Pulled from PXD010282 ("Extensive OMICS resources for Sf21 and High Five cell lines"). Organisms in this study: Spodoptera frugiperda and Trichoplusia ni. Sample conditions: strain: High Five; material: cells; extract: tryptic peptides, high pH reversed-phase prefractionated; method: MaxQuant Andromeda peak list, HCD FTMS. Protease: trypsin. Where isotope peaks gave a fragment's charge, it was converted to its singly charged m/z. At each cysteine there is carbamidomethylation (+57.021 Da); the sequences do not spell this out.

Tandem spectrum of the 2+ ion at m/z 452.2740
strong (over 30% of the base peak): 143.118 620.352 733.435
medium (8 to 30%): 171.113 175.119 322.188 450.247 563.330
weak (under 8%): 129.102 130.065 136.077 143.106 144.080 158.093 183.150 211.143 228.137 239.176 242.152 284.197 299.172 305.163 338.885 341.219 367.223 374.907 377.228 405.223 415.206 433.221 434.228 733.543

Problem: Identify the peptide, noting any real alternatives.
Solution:
- GLLGLQFR (99%)

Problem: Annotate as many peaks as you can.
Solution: y5 at 620.35; y6 at 733.44; a2 at 143.12; b2 at 171.11; y4 at 563.33; y3 at 450.25; y2 at 322.19; y1 at 175.12; y1-NH3 at 158.09; b3 at 284.20; y2-NH3 at 305.16; b4 at 341.22; y6++ at 367.22; internal-GLQ at 299.17; internal-LQ at 242.15; y3-NH3 at 433.22

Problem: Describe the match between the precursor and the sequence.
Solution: The error is -0.4 ppm, given a calculated m/z of 452.2742.

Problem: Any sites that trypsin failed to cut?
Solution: No, none.